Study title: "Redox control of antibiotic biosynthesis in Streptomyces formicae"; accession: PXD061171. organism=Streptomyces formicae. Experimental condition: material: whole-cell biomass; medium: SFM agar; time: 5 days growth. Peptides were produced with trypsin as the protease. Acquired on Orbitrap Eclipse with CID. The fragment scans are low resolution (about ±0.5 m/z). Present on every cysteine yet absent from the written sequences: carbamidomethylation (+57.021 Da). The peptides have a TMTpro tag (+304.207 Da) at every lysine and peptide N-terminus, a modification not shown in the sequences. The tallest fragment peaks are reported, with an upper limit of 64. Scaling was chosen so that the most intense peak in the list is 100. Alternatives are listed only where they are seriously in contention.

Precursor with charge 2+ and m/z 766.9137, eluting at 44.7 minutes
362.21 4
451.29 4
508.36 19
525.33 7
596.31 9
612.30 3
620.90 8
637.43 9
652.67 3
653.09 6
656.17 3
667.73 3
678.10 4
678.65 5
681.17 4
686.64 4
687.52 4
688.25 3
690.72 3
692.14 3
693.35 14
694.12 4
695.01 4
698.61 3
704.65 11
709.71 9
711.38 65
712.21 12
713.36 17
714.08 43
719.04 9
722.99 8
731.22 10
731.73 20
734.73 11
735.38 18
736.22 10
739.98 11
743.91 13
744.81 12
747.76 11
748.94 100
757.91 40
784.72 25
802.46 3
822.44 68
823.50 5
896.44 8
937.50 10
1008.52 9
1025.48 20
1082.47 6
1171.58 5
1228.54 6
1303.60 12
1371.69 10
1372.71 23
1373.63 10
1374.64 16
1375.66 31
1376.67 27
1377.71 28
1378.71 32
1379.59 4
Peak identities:
451.29: y1
508.36: y2
637.43: y3
822.44: y6
937.50: y7
1008.52: y8
1171.58: y9
362.21: b1
525.33: b2
596.31: b3
711.38: b4
896.44: b7
1025.48: b8
1082.47: b9
693.35: b4-H2O
757.91: p-H2O^2
712.21: b4 13C
823.50: y6 13C
Candidate peptides:
1. GYADGGAEGK	99%
Chemical formula: C54[13C]14H107N13[15N]4O22
Theoretical neutral mass: 1531.8128 Da
Precursor mass error: +0.1 ppm
Share of listed intensity explained: 34%
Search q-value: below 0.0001
From protein: C-terminal domain of CinA-like protein, YdeJ (KY5_5882, A0A291QGG9)